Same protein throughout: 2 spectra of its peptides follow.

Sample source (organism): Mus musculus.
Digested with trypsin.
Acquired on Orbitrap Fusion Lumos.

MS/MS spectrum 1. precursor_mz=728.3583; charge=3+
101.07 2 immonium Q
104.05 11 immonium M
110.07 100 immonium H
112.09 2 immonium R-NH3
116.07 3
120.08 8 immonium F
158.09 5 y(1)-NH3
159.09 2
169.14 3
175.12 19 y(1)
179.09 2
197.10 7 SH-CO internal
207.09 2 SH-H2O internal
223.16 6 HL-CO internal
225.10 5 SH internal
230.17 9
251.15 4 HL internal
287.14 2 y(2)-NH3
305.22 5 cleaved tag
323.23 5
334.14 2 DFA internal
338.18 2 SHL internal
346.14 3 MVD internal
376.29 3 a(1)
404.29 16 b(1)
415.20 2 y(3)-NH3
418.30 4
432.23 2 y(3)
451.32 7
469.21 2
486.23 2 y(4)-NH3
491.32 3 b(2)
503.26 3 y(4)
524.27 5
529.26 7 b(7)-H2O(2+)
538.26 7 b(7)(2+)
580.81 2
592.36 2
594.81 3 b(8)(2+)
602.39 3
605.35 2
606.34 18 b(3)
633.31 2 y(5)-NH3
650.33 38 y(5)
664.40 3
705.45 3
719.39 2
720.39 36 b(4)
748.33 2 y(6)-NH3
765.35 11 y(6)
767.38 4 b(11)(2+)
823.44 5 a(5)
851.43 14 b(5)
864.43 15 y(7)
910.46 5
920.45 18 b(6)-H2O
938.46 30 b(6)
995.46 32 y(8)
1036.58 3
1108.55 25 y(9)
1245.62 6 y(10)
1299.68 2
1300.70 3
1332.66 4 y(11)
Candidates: {"(tmtpro)-VSDNMSHLMVDFAQER": "very high, 99%"}

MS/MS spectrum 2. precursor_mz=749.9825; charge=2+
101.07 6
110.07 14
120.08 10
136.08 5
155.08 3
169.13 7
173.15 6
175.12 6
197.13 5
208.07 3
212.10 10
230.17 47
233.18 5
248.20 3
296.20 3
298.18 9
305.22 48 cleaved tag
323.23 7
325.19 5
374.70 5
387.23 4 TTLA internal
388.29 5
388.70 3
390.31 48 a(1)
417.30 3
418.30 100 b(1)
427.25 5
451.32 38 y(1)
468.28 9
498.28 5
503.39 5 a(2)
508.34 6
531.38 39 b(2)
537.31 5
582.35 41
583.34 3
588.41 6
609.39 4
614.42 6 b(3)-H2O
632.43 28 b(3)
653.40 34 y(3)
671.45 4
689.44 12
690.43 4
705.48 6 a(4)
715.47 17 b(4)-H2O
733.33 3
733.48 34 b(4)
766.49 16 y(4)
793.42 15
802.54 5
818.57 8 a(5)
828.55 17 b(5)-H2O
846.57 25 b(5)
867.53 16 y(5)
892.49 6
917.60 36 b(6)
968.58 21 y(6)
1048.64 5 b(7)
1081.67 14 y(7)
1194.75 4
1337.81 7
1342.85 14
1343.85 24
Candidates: {"(tmtpro)-IITTLAMK(tmtpro)": "very high, 99%"}

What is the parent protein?
Fibronectin type III and SPRY domain-containing protein 1 (Fsd1, Q7TPM6).

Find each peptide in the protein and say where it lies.
IITTLAMK (11-18), VSDNMSHLMVDFAQER (138-153).

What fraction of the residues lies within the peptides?
Sequence coverage: 24/496 residues, 5%.